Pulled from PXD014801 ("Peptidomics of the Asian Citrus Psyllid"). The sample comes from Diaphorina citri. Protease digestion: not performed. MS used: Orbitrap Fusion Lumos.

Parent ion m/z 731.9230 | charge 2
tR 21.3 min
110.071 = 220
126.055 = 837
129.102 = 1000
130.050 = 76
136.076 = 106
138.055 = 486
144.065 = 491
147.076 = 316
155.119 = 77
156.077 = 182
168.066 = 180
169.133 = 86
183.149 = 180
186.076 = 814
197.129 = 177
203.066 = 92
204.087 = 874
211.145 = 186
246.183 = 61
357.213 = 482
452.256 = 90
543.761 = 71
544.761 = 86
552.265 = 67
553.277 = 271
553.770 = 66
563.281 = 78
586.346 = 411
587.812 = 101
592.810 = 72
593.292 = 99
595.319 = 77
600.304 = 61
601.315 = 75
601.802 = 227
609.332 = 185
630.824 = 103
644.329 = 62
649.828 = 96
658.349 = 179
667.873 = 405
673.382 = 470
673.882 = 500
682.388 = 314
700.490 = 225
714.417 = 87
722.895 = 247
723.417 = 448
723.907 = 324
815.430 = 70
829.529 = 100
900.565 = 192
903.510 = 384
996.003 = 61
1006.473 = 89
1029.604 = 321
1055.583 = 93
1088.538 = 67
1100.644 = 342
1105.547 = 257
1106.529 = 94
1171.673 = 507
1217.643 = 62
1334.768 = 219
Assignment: KYAAEAEKRGLKV
Estimated confidence: confident, 99%
PTMs: none | Monoisotopic mass: 1461.8304 Da | Matched intensity: 30% | Backbone bonds with an ion: 9 of 12 | Protein: Chemosensory protein 4 (CSP4, A0A7T3R153) | Protein positions: 141-153 | Species: Diaphorina citri | Neutral mass: 1461.831 Da
Fragment assignments:
ion	m/z
immonium Y	136.08
y2	246.18
b5	563.28
y11++	586.35
b11++	609.33
y12++	667.87
b12++	673.38
b12++ isotope	673.88
y6	700.49
prec-NH3++	723.42
y7	829.53
y8	900.57
y9	1029.60
y10	1100.64
y11	1171.67
b11	1217.64
y12	1334.77